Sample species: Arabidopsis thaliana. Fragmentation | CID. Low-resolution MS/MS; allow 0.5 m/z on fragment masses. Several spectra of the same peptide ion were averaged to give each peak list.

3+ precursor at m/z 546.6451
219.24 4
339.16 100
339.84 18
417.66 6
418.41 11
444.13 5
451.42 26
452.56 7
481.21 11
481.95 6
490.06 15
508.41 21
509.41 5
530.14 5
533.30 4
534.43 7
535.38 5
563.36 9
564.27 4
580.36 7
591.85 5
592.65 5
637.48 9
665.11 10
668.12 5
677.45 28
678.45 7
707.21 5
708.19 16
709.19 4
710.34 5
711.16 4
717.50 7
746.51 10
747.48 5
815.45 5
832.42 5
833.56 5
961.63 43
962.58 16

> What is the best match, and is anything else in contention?
(+304.21)-LLGEDEPEK(+304.21) (0.99)

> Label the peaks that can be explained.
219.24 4 ?
339.16 100 y3++
339.84 18 ?
417.66 6 ?
418.41 11 b1+
444.13 5 ?
451.42 26 y1+
452.56 7 y1+ M+1
481.21 11 b6++
481.95 6 ?
490.06 15 ?
508.41 21 ?
509.41 5 ?
530.14 5 ?
533.30 4 ?
534.43 7 ?
535.38 5 ?
563.36 9 y2-NH3+
564.27 4 y2-NH3+ M+1
580.36 7 y2+
591.85 5 ?
592.65 5 ?
637.48 9 ?
665.11 10 ?
668.12 5 ?
677.45 28 y3+
678.45 7 y3+ M+1
707.21 5 ?
708.19 16 ?
709.19 4 ?
710.34 5 ?
711.16 4 ?
717.50 7 b4+
746.51 10 ?
747.48 5 ?
815.45 5 ?
832.42 5 b5+
833.56 5 ?
961.63 43 b6+
962.58 16 b6+ M+1